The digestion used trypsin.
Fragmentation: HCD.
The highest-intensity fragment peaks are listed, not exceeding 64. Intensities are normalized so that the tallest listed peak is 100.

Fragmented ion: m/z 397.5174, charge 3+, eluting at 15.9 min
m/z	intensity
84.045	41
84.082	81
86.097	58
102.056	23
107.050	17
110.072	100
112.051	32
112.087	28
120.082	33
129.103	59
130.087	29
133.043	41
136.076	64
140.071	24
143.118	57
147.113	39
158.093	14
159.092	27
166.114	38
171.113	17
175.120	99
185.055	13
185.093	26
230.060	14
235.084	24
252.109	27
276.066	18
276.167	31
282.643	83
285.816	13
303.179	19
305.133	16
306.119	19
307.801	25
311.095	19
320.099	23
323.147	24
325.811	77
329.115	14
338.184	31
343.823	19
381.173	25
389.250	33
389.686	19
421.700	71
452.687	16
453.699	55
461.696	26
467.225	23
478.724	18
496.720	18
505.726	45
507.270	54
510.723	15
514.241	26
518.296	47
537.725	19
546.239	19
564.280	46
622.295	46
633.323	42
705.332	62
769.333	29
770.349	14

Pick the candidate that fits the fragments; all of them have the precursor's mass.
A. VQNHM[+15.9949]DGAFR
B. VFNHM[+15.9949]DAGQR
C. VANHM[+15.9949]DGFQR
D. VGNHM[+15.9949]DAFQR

C. Series b and y, matched ions: 2 for A, 4 for B, 9 for C and 3 for D.

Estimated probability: 0.99
Peak identities: {"84.045": "imm Q-NH3", "110.072": "imm H", "112.087": "imm R-NH3", "120.082": "imm F", "143.118": "a2", "158.093": "y1-NH3", "171.113": "b2", "175.120": "y1", "303.179": "y2", "323.147": "internal-ANH", "421.700": "y7-CH4SO++", "453.699": "y7++", "478.724": "y8-CH4SO++", "507.270": "y4", "510.723": "y8++", "514.241": "y9-CH4SO++", "537.725": "y9-NH3++", "546.239": "y9++", "622.295": "y5", "705.332": "y6-CH4SO", "769.333": "y6"}